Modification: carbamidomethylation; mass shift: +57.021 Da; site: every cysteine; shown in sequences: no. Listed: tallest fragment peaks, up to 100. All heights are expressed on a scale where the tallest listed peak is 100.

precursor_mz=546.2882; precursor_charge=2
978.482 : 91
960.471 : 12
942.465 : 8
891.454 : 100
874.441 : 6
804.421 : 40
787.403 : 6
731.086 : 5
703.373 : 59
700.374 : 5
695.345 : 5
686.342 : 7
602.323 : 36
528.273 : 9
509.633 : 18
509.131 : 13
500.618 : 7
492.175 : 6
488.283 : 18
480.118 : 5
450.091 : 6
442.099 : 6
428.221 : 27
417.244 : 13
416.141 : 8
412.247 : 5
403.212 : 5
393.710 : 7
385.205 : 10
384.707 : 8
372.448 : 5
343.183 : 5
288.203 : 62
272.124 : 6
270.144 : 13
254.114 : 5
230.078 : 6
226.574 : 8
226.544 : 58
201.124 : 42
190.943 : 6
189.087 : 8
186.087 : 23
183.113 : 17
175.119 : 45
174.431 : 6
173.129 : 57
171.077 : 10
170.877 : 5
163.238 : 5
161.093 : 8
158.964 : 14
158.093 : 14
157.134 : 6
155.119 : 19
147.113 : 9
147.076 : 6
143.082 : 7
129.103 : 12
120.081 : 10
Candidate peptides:
1. LSSTTNAEIR: near certain, 99%
Modified residues: none
Chemical formula: C44H78N14O18
Theoretical neutral mass: 1090.5619 Da
Error: -0.0 ppm
Bonds covered: 9 of 9
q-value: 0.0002
Measured neutral mass: 1090.562 Da
Peaks accounted for:
y1-NH3+ 158.09
int. ST-CO 161.09
int. ST-H2O 171.08
a2+ 173.13
y1+ 175.12
b2-H2O+ 183.11
int. NA 186.09
int. ST 189.09
b2+ 201.12
b3-H2O+ 270.14
y2+ 288.20
y6-H2O++ 343.18
y7-H2O++ 393.71
y3+ 417.24
y4+ 488.28
y5+ 602.32
y6-NH3+ 686.34
y6+ 703.37
y7-NH3+ 787.40
y7+ 804.42
y8+ 891.45
y9-H2O+ 960.47
y9+ 978.48

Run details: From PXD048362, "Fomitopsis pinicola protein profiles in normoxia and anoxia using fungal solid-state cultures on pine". This sample is of Fomitopsis pinicola origin. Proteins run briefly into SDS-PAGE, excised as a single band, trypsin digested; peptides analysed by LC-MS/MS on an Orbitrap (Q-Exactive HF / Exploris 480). The proteins underwent trypsin digestion. Instrument | Orbitrap Exploris 480.